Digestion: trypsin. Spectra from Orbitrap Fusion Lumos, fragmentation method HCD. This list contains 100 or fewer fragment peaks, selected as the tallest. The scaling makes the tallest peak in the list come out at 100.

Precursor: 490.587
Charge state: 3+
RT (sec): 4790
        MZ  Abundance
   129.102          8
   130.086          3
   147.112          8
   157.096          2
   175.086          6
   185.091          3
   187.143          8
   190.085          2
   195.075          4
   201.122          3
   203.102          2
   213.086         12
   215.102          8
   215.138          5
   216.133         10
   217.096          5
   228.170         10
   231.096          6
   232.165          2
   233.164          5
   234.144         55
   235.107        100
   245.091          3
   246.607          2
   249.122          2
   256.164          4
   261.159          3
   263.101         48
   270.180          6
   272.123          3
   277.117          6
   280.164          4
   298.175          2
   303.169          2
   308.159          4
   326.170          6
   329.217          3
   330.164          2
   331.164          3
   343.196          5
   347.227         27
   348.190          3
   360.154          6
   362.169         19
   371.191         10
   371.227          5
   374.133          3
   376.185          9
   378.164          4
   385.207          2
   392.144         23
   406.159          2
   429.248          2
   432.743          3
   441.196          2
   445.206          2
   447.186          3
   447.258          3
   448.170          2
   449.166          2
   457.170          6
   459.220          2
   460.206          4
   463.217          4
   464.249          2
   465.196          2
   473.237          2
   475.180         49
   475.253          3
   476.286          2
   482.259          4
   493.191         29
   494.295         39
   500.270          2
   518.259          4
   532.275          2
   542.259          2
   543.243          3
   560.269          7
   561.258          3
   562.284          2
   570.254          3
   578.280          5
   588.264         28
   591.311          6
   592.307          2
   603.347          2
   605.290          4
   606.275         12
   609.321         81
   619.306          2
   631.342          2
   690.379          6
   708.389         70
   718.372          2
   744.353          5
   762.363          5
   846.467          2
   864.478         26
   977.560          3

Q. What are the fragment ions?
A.
m/z 129.102: y(1)-H2O
m/z 130.086: y(1)-NH3
m/z 147.112: y(1)
m/z 187.143: TL-CO internal
m/z 201.122: LS internal
m/z 203.102: ET-CO internal
m/z 213.086: ET-H2O internal
m/z 215.102: VD internal
m/z 215.138: TL internal
m/z 216.133: y(2)-H2O
m/z 228.170: K[Formyl]V-CO internal
m/z 231.096: ET internal
m/z 233.164: FL-CO internal
m/z 234.144: y(2)
m/z 235.107: a(2)
m/z 245.091: b(2)-H2O
m/z 249.122: FE-CO internal
m/z 256.164: K[Formyl]V internal
m/z 261.159: FL internal
m/z 263.101: b(2)
m/z 270.180: LK[Formyl] internal
m/z 277.117: FE internal
m/z 329.217: y(3)-H2O
m/z 347.227: y(3)
m/z 348.190: FLS internal
m/z 360.154: FET-H2O internal
m/z 362.169: VDF internal
m/z 371.191: K[Formyl]VD internal
m/z 371.227: TLK[Formyl] internal
m/z 374.133: b(3)-H2O
m/z 376.185: DFL internal
m/z 378.164: FET internal
m/z 392.144: b(3)
m/z 432.743: y(7)++
m/z 463.217: DFLS internal
m/z 465.196: a(4)
m/z 475.180: b(4)-H2O
m/z 475.253: VDFL internal
m/z 476.286: y(4)-H2O
m/z 493.191: b(4)
m/z 494.295: y(4)
m/z 500.270: ETLK[Formyl] internal
m/z 518.259: K[Formyl]VDF internal
m/z 578.280: a(5)
m/z 588.264: b(5)-H2O
m/z 591.311: y(5)-H2O
m/z 606.275: b(5)
m/z 609.321: y(5)
m/z 690.379: y(6)-H2O
m/z 708.389: y(6)
m/z 744.353: b(6)-H2O
m/z 762.363: b(6)
m/z 846.467: y(7)-H2O
m/z 864.478: y(7)
m/z 977.560: y(8)

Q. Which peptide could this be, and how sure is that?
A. DFETLK[Formyl]VDFLSK [highly likely, 90%]

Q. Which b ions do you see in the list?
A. b2, b3, b4, b5 and b6.

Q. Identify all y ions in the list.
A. y1, y2, y3, y4, y5, y6, y7 and y8.

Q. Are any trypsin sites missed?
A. The peptide contains none.